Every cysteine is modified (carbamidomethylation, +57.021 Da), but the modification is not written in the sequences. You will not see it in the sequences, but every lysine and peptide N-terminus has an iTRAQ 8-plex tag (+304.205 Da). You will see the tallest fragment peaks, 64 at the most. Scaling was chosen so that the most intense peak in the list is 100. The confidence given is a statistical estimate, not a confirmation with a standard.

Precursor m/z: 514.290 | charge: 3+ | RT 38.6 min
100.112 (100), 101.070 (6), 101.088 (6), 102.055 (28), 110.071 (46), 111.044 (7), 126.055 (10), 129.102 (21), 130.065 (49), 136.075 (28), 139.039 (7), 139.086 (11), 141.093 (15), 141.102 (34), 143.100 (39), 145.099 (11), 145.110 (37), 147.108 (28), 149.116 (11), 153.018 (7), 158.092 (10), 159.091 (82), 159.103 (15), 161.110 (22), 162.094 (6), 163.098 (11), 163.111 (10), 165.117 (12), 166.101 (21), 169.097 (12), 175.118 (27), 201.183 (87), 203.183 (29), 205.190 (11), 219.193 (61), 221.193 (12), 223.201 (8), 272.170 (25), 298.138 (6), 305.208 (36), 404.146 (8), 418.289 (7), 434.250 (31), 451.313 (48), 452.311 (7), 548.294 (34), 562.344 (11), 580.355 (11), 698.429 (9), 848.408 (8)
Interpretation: ENWNLEK, confident
Modifications: only the fixed ones; Molecular formula: C55[13C]14H109N17[15N]2O20; Explained intensity: 25%; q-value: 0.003; Neutral mass: 1539.848 Da
Identified fragments: y1 at 451.313, y2 at 580.355, b1 at 434.250, b2 at 548.294, b4 at 848.408, y2-H2O at 562.344, immonium E at 102.055, immonium W at 159.091, tag ion at 305.208

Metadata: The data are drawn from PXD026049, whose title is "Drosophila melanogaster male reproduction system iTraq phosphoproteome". The sample under study is from Drosophila melanogaster. Male reproductive systems (testis, accessory gland, ejaculatory duct and bulb) dissected; proteins extracted, digested, iTRAQ-labelled, phosphopeptides enriched with TiO2; LC-MS/MS on Q Exactive HF. The sample: material: male reproductive system (testis, accessory gland, ejaculatory duct, ejaculatory bulb); extract: TiO2 phosphopeptide enrichment; mixed conditions: Wolbachia wMel-infected and uninfected males, 3 replicates each. Proteins were proteolysed with trypsin. Measured on Q Exactive HF (HCD).